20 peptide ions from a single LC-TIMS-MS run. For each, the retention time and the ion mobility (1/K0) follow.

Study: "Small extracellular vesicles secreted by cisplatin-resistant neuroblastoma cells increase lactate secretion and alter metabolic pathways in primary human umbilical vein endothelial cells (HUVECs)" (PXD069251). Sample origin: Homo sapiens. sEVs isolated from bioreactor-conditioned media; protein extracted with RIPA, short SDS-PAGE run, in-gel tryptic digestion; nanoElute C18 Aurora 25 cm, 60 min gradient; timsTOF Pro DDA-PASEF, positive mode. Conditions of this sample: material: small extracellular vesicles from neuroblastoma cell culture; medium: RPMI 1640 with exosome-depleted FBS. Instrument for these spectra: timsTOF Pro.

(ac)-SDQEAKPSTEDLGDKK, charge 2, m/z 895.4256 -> 1/K0 1.092, RT 12.1 min
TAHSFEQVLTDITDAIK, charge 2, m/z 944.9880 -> 1/K0 1.164, RT 52.4 min
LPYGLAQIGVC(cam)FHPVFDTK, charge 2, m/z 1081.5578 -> 1/K0 1.280, RT 48.2 min
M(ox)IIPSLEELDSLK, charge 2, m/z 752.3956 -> 1/K0 1.025, RT 46.2 min
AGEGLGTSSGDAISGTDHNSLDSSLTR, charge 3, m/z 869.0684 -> 1/K0 0.971, RT 27.0 min
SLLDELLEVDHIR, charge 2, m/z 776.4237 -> 1/K0 1.080, RT 53.0 min
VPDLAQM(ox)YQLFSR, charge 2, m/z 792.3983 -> 1/K0 1.054, RT 40.3 min
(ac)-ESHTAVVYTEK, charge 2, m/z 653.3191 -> 1/K0 0.940, RT 13.4 min
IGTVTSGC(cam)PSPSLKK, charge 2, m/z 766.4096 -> 1/K0 1.073, RT 15.2 min
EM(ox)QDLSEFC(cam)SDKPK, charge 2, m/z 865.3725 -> 1/K0 1.092, RT 18.2 min
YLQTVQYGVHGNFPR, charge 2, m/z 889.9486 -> 1/K0 1.160, RT 26.2 min
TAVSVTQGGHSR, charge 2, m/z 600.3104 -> 1/K0 0.958, RT 9.1 min
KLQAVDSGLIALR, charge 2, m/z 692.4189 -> 1/K0 0.994, RT 30.7 min
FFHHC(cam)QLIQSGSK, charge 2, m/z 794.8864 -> 1/K0 1.032, RT 14.6 min
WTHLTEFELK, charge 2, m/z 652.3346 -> 1/K0 0.958, RT 31.0 min
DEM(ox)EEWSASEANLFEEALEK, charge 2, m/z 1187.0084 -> 1/K0 1.218, RT 51.0 min
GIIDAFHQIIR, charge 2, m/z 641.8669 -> 1/K0 0.976, RT 41.9 min
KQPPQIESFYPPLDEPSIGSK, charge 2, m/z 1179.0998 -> 1/K0 1.251, RT 37.4 min
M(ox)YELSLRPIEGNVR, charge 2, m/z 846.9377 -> 1/K0 1.112, RT 31.1 min
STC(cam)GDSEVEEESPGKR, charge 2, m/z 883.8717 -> 1/K0 1.080, RT 10.1 min